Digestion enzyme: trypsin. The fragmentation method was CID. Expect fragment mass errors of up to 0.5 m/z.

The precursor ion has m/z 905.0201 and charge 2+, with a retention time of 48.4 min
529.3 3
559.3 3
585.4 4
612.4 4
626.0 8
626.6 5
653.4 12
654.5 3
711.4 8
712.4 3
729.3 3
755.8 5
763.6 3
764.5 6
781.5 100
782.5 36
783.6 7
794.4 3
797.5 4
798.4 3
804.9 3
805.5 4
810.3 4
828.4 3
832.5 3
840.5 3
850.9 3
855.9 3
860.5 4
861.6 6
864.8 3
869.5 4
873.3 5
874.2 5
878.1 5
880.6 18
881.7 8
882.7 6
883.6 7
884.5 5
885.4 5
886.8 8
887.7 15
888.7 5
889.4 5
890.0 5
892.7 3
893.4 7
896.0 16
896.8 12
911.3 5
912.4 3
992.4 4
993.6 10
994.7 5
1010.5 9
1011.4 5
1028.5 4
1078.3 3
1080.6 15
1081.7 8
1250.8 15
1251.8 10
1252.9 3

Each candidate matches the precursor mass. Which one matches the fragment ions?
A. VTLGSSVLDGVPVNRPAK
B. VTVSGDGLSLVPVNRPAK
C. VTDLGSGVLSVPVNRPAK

The answer is B, VTVSGDGLSLVPVNRPAK. b and y ion matches: 6 for A, 13 for B and 8 for C.

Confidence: confident
Assignments: 781.5 [y7], 782.5 [y7 M+1], 880.6 [y8], 896.0 [p-18^2], 1080.6 [y10], 1250.8 [y12], 993.6 [y9], 1251.8 [y12 M+1], 1010.5 [b11-18], 626.0 [y12^2], 1081.7 [y10 M+1], 711.4 [b8-18], 881.7 [y8 M+1], 764.5 [y7-17], 1011.4 [b11-18 M+1], 994.7 [y9 M+1], 585.4 [y5], 1028.5 [b11], 712.4 [b8-18 M+1], 763.6 [y7-18], 559.3 [b6]